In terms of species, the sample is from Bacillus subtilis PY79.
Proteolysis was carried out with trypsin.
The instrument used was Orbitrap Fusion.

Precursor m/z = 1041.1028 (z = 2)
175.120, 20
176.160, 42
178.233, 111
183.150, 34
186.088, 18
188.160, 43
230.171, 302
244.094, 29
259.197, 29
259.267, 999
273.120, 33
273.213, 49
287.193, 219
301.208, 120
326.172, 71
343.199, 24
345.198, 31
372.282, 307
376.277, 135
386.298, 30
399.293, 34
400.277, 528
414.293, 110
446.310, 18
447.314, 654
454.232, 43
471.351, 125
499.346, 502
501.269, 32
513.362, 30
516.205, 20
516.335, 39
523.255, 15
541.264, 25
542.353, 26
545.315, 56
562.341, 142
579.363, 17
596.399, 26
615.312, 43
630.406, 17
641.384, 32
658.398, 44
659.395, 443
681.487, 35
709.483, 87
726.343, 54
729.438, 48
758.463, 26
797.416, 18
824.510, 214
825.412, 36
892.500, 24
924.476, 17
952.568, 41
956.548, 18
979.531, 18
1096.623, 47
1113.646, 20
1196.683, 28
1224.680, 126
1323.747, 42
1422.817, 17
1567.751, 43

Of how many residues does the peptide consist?
A total of 16 residues.

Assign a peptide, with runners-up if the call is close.
[TMT6plex]-GIVPIDQSGQVVPN[Deamidated]AK[TMT6plex]
Estimated confidence: secure, 99%

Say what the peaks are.
186.088 = GQ internal, 230.171 = tag ion, 244.094 = DQ internal, 259.197 = a1, 273.120 = QSG internal, 287.193 = b1, 326.172 = PID internal, 372.282 = a2, 376.277 = y1, 400.277 = b2, 447.314 = y2, 454.232 = PIDQ internal, 471.351 = a3, 499.346 = b3, 541.264 = PIDQS internal, 545.315 = y3-NH3, 562.341 = y3, 596.399 = b4, 641.384 = y4-H2O, 659.395 = y4, 681.487 = a5, 709.483 = b5, 758.463 = y5, 824.510 = b6, 952.568 = b7, 1096.623 = b9, 1196.683 = a10, 1224.680 = b10, 1323.747 = b11, 1422.817 = b12

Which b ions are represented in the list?
b1, b2, b3, b4, b5, b6, b7, b9, b10, b11 and b12.